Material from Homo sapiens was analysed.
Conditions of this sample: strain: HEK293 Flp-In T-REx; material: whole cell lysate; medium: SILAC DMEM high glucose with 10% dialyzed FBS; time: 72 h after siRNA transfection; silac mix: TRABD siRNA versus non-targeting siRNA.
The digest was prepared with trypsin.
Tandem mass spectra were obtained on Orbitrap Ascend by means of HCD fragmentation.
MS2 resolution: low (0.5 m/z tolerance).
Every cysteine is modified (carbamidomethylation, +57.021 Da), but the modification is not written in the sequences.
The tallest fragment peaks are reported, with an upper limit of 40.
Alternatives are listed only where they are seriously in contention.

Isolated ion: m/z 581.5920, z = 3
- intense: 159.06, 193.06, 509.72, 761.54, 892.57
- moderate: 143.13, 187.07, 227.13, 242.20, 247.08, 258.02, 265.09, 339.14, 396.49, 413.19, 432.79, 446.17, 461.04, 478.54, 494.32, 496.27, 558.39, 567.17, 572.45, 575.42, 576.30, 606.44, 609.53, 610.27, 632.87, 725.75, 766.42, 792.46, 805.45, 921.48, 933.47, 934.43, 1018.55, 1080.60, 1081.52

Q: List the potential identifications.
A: EYWMDPEGEMK(+8)PGR(+10)
Certainty: confident
Next best: none

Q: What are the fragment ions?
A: [(242.20, "y2"), (339.14, "y3"), (606.44, "y5"), (792.46, "y7"), (921.48, "y8"), (1018.55, "y9"), (509.72, "y9(2+)"), (567.17, "y10(2+)"), (632.87, "y11(2+)"), (725.75, "y12(2+)"), (610.27, "b4"), (558.39, "y10-H2O(2+)"), (265.09, "a2 or y7(3+)"), (159.06, "imm W")]

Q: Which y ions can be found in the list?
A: y2, y3, y5, y7, y8, y9, y10, y11 and y12.

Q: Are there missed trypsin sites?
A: The peptide contains none.

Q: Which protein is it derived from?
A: Activated RNA polymerase II transcriptional coactivator p15 (SUB1, P53999), residues 87 to 100.

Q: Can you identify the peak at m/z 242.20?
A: The peak at m/z 242.20 is assigned to y2, which represents the last 2 residues (GR), charge 1+.